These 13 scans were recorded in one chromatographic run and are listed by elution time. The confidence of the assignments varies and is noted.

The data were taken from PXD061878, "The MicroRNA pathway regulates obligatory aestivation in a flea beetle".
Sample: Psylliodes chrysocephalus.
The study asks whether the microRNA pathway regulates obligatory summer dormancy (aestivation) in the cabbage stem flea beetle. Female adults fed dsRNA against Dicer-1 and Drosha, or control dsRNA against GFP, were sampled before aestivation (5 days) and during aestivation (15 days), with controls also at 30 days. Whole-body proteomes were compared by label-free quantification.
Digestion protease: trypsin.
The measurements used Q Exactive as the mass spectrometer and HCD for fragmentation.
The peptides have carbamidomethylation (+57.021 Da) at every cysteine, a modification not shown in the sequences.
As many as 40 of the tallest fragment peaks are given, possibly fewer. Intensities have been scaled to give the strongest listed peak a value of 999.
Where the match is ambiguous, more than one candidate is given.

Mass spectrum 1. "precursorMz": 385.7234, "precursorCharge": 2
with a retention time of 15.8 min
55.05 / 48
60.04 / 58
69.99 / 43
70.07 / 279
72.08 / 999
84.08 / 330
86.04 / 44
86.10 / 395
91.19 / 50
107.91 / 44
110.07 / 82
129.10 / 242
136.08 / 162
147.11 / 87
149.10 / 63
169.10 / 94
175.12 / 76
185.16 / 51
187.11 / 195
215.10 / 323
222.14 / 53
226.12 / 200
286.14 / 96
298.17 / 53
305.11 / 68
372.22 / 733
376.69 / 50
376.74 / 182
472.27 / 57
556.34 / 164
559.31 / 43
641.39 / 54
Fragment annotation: y1 +K = 147.11 | y3 +PQ = 372.22 | y5 +AI = 556.34 | b2 +VD = 215.10 | b3 +A = 286.14 | y1-H2O = 129.10 | a2 = 187.11 | int(PQ) = 226.12 | imm(P) = 70.07 | imm(V) = 72.08 | imm(K-NH3) = 84.08 | imm(L/I) = 86.10
Peptide matches:
1. VDAIPQK (40%)

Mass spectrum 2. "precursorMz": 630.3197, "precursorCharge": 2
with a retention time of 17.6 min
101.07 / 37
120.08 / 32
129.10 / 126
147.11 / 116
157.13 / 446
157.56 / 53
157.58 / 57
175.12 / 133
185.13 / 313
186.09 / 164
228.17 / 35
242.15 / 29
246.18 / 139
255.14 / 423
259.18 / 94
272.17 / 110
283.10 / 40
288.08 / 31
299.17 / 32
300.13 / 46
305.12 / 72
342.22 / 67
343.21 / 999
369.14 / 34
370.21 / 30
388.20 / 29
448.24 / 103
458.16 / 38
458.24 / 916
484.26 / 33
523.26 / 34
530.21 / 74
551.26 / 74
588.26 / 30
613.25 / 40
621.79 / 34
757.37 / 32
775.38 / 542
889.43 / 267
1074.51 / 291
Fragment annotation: -
Peptide matches: not identified

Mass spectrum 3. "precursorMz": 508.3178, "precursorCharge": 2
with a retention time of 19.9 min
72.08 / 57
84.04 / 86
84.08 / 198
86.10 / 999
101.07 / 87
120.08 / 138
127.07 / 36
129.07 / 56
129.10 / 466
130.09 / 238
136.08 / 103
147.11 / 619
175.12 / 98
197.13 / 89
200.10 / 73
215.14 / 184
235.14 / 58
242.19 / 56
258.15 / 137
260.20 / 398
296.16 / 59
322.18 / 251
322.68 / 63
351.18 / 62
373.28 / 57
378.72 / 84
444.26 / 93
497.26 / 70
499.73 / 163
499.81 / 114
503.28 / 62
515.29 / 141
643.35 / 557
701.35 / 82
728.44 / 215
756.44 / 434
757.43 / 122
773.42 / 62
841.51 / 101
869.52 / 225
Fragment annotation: y1 +K = 147.11 | y2 +L = 260.20 | y3 +I = 373.28 | b4 = 444.26 | b5 +A = 515.29 | b5++ = 258.15 | b6 +Q = 643.35 | b6++ = 322.18 | b7 +I = 756.44 | b7++ = 378.72 | b8 +L = 869.52 | y1-H2O = 129.10 | y1-NH3 = 130.09 | y2-H2O = 242.19 | y8-H2O = 841.51 | a7 = 728.44 | prec-NH3++ = 499.81 | int(AQ) = 200.10 | imm(V) = 72.08 | imm(Q-NH3) = 84.04 | imm(K-NH3) = 84.08 | imm(L/I) = 86.10 | imm(Q) = 101.07
Peptide matches:
1. RSTVAQILK (80%)

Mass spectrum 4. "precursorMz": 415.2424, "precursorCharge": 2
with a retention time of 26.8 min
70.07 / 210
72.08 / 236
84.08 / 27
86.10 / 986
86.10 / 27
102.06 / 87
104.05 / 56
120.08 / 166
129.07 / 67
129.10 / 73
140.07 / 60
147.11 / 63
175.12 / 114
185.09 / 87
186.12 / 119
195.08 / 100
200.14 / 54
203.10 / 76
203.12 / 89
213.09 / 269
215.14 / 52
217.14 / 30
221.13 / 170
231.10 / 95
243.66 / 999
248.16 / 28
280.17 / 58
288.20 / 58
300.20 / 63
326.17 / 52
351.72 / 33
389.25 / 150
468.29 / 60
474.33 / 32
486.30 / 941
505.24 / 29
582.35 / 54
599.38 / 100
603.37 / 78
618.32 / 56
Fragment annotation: y1 +R = 175.12 | y2 +L = 288.20 | y3 +T = 389.25 | y4 +P = 486.30 | y4++ = 243.66 | y5 +L = 599.38 | y5++ = 300.20 | b2 +ET = 231.10 | y4-H2O = 468.29 | y5-NH3 = 582.35 | b2-H2O = 213.09 | b3-H2O = 326.17 | a1 = 102.06 | a2 = 203.10 | int(TL) = 215.14 | imm(P) = 70.07 | imm(L/I) = 86.10
Peptide matches:
1. ETLPTLR (90%)
Formula: C36H64N10O12; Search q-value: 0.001

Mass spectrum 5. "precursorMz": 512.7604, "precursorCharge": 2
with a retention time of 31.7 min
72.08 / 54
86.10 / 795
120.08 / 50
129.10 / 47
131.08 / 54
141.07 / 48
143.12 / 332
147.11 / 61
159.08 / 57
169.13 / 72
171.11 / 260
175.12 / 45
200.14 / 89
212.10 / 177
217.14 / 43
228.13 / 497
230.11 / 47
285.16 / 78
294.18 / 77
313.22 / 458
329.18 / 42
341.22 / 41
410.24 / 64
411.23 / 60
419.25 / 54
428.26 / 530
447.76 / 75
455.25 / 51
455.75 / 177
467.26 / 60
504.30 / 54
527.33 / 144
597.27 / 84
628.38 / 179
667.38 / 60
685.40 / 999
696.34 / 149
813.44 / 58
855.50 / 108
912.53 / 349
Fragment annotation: -
Peptide matches: none found

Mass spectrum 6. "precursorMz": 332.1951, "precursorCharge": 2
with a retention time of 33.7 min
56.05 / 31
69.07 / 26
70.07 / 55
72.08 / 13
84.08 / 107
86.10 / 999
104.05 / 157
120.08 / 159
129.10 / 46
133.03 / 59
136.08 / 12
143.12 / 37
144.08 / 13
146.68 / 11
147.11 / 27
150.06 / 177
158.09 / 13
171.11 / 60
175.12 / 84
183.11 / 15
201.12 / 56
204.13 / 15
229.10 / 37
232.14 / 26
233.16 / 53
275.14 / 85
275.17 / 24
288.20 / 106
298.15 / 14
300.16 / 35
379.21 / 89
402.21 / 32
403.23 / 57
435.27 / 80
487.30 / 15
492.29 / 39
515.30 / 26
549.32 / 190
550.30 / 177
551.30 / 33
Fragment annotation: -
Peptide matches: none found

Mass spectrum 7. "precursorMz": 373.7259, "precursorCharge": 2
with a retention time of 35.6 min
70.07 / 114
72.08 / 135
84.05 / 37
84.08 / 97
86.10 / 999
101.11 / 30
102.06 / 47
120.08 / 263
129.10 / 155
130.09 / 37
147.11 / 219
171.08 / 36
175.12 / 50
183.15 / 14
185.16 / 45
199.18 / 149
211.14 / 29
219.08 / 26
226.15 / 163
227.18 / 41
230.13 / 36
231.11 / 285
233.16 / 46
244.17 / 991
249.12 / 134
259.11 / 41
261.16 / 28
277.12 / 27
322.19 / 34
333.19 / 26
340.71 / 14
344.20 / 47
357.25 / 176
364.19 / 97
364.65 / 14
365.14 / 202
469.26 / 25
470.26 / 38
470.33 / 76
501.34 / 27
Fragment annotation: -
Peptide matches: unidentified

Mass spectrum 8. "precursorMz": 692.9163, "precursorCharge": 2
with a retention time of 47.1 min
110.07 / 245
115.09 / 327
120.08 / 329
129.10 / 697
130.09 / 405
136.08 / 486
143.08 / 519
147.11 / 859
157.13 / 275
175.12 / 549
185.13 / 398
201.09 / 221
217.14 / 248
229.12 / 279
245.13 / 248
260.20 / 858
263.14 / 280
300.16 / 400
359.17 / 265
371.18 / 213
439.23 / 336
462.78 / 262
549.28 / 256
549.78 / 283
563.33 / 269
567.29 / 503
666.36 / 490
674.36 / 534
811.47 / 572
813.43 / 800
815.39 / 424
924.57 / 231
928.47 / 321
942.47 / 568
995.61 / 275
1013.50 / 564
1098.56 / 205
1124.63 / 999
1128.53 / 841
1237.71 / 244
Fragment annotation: -
Peptide matches: unassigned
Part of the spectrum fits: AALDAEFVQYTR (2+, m/z 692.35): b2 = 143.08 | y1 = 175.12 | y3 = 439.23 | y4 = 567.29 | y5 = 666.36 | y6 = 813.43 | y7 = 942.47 | y8 = 1013.50 | y9 = 1128.53

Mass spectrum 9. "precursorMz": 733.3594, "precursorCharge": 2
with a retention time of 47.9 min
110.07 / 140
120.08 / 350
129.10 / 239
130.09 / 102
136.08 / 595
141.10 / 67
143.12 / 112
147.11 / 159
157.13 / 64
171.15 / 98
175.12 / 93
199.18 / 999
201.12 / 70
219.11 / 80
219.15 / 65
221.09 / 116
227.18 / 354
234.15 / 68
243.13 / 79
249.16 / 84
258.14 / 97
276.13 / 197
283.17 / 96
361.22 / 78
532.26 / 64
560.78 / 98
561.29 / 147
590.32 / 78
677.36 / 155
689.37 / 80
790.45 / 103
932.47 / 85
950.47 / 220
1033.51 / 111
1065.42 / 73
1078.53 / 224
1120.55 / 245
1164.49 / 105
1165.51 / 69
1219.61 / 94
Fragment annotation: -
Peptide matches: no reliable match
Part of the spectrum fits: AFGIQCLSGTGSLR (2+, m/z 733.87): y1 = 175.12 | b2 = 219.11 | y6 = 590.32 | y7 = 677.36 | y8 = 790.45 | y9 = 950.47 | y10 = 1078.53

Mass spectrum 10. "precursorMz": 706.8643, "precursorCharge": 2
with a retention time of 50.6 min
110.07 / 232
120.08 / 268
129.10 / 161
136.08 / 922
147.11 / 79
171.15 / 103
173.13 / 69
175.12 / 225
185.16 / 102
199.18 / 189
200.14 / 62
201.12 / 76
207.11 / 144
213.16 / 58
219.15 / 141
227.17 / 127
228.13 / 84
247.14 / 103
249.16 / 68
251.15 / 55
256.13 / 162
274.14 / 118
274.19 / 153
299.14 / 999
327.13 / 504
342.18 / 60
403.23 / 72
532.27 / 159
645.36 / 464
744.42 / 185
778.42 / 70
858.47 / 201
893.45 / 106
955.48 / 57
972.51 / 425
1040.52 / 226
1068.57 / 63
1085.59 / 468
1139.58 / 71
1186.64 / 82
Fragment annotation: y1 +R = 175.12 | y6 = 778.42 | y7 +D = 893.45 | y8 +F = 1040.52 | y9 +V = 1139.58 | b3 +SSV = 274.14 | b3-H2O = 256.13 | imm(F) = 120.08
Peptide matches:
1. SSVVFDQQIFSR (85%)
Formula: C63H97N17O20; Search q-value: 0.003

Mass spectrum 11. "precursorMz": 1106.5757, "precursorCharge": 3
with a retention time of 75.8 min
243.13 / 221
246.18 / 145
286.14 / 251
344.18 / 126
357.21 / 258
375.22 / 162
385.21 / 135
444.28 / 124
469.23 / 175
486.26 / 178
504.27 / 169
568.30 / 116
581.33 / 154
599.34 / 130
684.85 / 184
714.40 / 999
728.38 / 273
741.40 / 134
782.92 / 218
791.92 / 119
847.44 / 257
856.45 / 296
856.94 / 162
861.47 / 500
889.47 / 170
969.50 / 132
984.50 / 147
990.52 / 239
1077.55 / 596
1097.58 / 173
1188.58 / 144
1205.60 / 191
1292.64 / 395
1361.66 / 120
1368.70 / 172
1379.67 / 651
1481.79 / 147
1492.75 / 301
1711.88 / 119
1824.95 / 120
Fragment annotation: -
Peptide matches: no confident match

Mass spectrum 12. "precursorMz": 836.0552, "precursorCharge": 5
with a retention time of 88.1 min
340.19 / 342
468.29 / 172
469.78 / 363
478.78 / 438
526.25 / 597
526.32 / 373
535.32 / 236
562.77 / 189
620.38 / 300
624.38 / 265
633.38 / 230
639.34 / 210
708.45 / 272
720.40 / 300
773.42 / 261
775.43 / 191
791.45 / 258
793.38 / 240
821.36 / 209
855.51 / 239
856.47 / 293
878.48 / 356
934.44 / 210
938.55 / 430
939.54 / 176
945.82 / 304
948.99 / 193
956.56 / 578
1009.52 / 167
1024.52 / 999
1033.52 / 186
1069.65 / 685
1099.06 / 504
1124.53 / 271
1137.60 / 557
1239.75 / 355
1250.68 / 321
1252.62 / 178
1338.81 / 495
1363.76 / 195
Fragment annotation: -
Peptide matches: no confident match

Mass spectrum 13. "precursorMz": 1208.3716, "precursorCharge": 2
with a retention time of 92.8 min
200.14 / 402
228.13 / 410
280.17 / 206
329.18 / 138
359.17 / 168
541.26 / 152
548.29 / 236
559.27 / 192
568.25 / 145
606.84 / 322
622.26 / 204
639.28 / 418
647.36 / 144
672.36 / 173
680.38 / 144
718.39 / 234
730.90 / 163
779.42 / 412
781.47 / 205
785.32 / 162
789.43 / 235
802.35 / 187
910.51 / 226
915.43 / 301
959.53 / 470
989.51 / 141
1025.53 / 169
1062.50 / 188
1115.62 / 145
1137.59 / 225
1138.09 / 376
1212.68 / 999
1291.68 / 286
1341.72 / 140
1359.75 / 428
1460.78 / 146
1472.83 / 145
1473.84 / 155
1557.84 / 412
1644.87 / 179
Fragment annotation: -
Peptide matches: none found